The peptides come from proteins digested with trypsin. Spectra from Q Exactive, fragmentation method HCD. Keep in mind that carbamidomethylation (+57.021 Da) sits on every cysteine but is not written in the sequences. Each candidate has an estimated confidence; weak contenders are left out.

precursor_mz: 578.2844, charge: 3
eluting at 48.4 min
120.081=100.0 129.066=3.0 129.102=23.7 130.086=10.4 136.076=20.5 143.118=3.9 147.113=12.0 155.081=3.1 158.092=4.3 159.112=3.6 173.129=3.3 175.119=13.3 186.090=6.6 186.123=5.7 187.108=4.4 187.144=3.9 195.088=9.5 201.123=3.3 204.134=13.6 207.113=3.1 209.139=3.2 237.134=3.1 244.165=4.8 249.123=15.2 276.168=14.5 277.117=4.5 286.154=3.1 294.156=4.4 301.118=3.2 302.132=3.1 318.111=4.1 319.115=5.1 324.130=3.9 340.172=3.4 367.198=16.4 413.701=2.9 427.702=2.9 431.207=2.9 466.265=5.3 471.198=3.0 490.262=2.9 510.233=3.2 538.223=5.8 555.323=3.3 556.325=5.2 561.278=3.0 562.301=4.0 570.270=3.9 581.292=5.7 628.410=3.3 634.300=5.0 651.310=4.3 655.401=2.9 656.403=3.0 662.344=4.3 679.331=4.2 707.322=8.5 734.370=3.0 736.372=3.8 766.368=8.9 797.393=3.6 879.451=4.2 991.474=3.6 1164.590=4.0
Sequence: FEGHVHFLGQDVYGK (confidence 99%)
Formula: C81H113N21O22
Error: -3.2 ppm
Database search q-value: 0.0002
Precursor neutral mass: 1731.831 Da
Fragment annotation: {"y1": 147.11, "y2": 204.13, "y3": 367.20, "y4": 466.27, "y5": 581.29, "y7": 766.37, "y8": 879.45, "b2": 277.12, "b4": 471.20, "b5": 570.27, "b6": 707.32, "b7^2": 427.70, "b11^2": 634.30, "y1-H2O": 129.10, "y1-NH3": 130.09, "y2-H2O": 186.12, "y2-NH3": 187.11, "a2": 249.12, "a6": 679.33, "GH internal": 195.09, "HV-CO internal": 209.14, "HV internal": 237.13, "GHV internal": 294.16, "EGH internal": 324.13, "Imm-F": 120.08, "Imm-Y": 136.08}